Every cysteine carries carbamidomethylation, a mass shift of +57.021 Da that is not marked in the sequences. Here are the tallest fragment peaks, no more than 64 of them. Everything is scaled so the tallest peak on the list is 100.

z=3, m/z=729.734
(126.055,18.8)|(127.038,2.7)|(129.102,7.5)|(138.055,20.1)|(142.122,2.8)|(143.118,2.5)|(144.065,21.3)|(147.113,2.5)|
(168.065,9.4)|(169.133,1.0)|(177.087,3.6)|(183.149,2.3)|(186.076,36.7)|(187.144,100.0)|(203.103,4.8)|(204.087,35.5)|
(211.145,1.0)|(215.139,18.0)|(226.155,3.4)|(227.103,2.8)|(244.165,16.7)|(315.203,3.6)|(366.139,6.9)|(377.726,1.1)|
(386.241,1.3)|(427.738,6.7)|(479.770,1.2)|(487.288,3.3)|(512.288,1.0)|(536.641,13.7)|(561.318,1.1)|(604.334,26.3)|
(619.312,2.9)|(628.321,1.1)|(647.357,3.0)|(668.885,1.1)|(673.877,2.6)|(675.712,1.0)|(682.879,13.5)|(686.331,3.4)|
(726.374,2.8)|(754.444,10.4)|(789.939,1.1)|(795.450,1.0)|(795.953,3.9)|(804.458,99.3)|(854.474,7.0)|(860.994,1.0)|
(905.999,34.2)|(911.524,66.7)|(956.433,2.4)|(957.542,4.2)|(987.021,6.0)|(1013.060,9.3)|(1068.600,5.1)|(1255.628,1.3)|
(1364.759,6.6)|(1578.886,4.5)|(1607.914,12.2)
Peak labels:
- y1-18, 129.102
- HexNAc fragment oxonium, 138.055
- HexNAc fragment oxonium, 144.065
- y1, 147.113
- HexNAc-2H2O oxonium, 168.065
- int. IP-28, 183.149
- HexNAc-H2O oxonium, 186.076
- a2, 187.144
- HexNAc oxonium, 204.087
- int. IP, 211.145
- b2, 215.139
- y2-18, 226.155
- y2, 244.165
- y3, 315.203
- HexHexNAc oxonium, 366.139
- y8^2+, 377.726
- y4, 386.241
- y5, 487.288
- y15^3+, 536.641
- Y1^3+, 675.712
- int. PITREE, 726.374
- y8, 754.444
- b15^2+, 789.939
- y15-18^2+, 795.450
- y15-17^2+, 795.953
- y15^2+, 804.458
- y16^2+, 860.994
- Y0^2+, 911.524
- Y1^2+, 1013.060
- b9, 1068.600
- b15, 1578.886
- y15, 1607.914
Candidates, best first:
* TIPITREEKPAVTAAPK + O-linked sugar of composition HexNAc1Hex1 (+365.132 Da) (site open) 90%

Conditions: Organism(s): Homo sapiens. Proteolysis: trypsin. The spectra come from Q Exactive, and fragmentation was by HCD.